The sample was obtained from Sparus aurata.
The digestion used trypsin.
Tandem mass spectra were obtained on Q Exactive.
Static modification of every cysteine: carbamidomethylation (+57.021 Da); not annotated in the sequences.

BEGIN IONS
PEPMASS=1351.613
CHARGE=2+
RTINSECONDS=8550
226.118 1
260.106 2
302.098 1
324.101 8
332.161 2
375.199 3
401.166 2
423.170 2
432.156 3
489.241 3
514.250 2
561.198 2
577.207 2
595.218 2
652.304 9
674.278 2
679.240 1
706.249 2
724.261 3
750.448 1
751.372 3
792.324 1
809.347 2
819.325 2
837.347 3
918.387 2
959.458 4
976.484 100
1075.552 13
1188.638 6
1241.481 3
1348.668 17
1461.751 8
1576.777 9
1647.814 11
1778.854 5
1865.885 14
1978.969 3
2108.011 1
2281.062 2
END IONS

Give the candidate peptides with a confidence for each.
YCVGDEISMADICLVPQVYNAER [99%]

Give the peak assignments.
| m/z | ion |
|---|---|
| 226.12 | int. PQ |
| 260.11 | int. CV |
| 302.10 | int. GDE |
| 324.10 | b2 |
| 375.20 | y3 |
| 401.17 | int. VGDE |
| 423.17 | b3 |
| 432.16 | int. CVGD |
| 489.24 | y4 |
| 577.21 | b5-18 |
| 595.22 | b5 |
| 652.30 | y5 |
| 706.25 | b6-18 |
| 724.26 | b6 |
| 751.37 | y6 |
| 809.35 | a7 |
| 837.35 | b7 |
| 959.46 | y8-17 |
| 976.48 | y8 |
| 1075.55 | y9 |
| 1188.64 | y10 |
| 1241.48 | b11 |
| 1348.67 | y11 |
| 1461.75 | y12 |
| 1576.78 | y13 |
| 1647.81 | y14 |
| 1778.85 | y15 |
| 1865.89 | y16 |
| 1978.97 | y17 |
| 2108.01 | y18 |

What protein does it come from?
Maleylacetoacetate isomerase (GSTZ1, A0A671U9Y0), residues 154 to 176.

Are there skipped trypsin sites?
None.

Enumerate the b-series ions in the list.
b2, b3, b5, b6, b7 and b11.